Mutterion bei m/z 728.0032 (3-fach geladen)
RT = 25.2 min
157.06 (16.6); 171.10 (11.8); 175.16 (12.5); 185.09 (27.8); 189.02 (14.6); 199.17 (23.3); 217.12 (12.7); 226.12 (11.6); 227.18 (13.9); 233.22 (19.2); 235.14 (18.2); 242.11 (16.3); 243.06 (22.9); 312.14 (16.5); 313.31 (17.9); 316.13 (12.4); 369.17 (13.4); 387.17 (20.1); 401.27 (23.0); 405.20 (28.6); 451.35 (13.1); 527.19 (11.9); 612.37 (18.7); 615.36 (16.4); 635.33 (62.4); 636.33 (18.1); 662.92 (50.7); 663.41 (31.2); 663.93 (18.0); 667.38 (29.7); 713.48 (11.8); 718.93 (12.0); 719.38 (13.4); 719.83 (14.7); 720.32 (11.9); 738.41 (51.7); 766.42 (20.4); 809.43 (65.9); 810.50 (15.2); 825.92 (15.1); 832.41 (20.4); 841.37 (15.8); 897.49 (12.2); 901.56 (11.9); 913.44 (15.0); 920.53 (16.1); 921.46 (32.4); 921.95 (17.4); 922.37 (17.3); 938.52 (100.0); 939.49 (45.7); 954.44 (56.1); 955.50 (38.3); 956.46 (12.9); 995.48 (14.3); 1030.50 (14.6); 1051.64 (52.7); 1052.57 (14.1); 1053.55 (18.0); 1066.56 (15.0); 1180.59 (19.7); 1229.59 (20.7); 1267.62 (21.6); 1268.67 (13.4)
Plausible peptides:
1. IAGVC(cam)NEDGNVVGMMPHPER - 0.99
PTMs: carbamidomethylation on C5
Molecular formula: C89H144N28O30S3
Monoisotopic mass: 2180.9765 Da
Precursor error: +5.1 ppm
From protein: Phosphoribosylformylglycinamidine synthase subunit PurQ (purQ, A9A5G4)
Neutral mass: 2180.988 Da
Peaks accounted for: {"157.06": "a2 or y1-H2O", "175.16": "y1", "185.09": "b2", "242.11": "b3", "401.27": "y3", "635.33": "y5", "636.33": "y5 isotope", "719.83": "y13++", "766.42": "y6", "832.41": "y15-H2O++", "841.37": "y15++ or b8-H2O", "897.49": "y7", "921.46": "y16++", "954.44": "y8", "955.50": "y8 isotope", "995.48": "b19-H2O++", "1030.50": "b10", "1053.55": "y9", "1267.62": "b13-H2O", "1268.67": "b13-H2O isotope"}

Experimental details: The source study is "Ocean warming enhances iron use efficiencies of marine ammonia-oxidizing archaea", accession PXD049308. The sample analysed here came from Nitrosopumilus maritimus SCM1. Sample details: strain: SCM1; material: whole cells; medium: trace metal clean medium with 1 mM ammonia. Proteolysis: trypsin. Spectra from Orbitrap Fusion. MS2 resolution: low (0.5 m/z tolerance).